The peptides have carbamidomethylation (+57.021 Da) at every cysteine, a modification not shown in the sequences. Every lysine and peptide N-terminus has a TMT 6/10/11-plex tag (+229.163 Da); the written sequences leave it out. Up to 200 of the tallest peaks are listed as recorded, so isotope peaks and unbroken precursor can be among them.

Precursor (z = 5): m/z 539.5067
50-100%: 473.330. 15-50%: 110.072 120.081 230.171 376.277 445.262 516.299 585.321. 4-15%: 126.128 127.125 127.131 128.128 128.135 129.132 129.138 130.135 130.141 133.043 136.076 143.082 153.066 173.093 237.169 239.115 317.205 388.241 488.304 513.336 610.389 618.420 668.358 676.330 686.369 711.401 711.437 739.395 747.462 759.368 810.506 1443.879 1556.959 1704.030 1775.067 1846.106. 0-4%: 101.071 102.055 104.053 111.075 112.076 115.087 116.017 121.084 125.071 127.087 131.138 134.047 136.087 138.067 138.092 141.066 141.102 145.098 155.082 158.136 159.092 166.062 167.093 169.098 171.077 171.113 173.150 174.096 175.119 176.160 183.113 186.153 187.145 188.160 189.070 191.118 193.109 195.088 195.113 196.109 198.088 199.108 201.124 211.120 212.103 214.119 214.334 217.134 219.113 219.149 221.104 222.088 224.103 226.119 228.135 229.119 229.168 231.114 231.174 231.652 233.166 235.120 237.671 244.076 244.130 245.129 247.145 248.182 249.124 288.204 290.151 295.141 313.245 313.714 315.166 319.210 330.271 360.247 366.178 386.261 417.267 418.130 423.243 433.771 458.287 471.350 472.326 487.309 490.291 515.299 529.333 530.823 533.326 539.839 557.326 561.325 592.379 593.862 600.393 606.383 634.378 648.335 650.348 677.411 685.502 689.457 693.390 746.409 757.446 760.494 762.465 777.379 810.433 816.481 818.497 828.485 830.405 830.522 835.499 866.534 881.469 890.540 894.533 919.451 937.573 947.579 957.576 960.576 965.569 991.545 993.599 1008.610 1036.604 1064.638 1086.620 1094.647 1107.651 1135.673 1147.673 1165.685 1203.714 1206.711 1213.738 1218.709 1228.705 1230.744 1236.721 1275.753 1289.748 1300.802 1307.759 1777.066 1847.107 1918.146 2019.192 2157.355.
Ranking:
  SAGACTAAAFLKEFVTHPK 0.99
Modifications: only the fixed ones | Molecular formula: C114[13C]12H200N27[15N]3O32S | Mass error: -0.3 ppm | Share of listed intensity explained: 71% | Source protein: Cytosol aminopeptidase (LAP3, P28838) | Position in protein: 458-476 | Organism: Homo sapiens
Peak assignments: 376.277 y1, 473.330 y2, 237.169 y2 2+, 610.389 y3, 711.437 y4, 810.506 y5, 957.576 y6, 1086.620 y7, 1443.879 y8, 1556.959 y9, 1704.030 y10, 1775.067 y11, 1846.106 y12, 317.205 b1, 388.241 b2, 445.262 b3, 516.299 b4, 676.330 b5, 777.379 b6, 919.451 b8, 592.379 y3-H2O, 759.368 b6-H2O, 830.405 b7-H2O, 360.247 a2, 417.267 a3, 488.304 a4, 648.335 a5, 115.087 internal-AA-CO, 143.082 internal-AA, 145.098 internal-TA-CO, 155.082 internal-TA-H2O, 173.093 internal-TA, 183.113 internal-VT-H2O, 191.118 internal-AF-CO, 201.124 internal-VT, 211.120 internal-TH-CO, 214.119 internal-AAA, 219.113 internal-AF, 219.149 internal-FV-CO, 221.104 internal-TH-H2O, 226.119 internal-TAA-H2O, 235.120 internal-HP, 239.115 internal-TH, 244.130 internal-TAA, 247.145 internal-FV, 290.151 internal-AAF, 315.166 internal-TAAA, 471.350 internal-LK, 487.309 internal-KE, 600.393 internal-LKE, 618.420 internal-FLK, 634.378 internal-KEF, 689.457 internal-AFLK, 747.462 internal-FLKE, 102.055 immonium E, 110.072 immonium H, 120.081 immonium F, 133.043 immonium C(cam), 230.171 tag ion, 126.128 reporter ion, 127.125 reporter ion, 127.131 reporter ion, 128.128 reporter ion, 128.135 reporter ion, 129.132 reporter ion, 129.138 reporter ion, 130.135 reporter ion, 130.141 reporter ion, 131.138 reporter ion, 111.075 immonium H isotope, 121.084 immonium F isotope, 134.047 immonium C(cam) isotope, 174.096 internal-TA isotope, 231.174 tag ion isotope, 237.671 y2 2+ isotope, 1847.107 y12 isotope

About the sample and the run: This one is from Homo sapiens. The sample: strain: iPSC line with NKX2-1 GFP and SFTPC tdTomato reporters; material: iPSC-derived alveolar epithelial type 2 cells; genotype: doxycycline-inducible KRAS G12D in AAVS1; extract: whole proteome; tmt mix: doxycycline vs vehicle. The protease used was trypsin. MS/MS acquired on Q Exactive HF-X. Processing: isotope clusters collapsed and converted to charge 1; other peaks left as measured.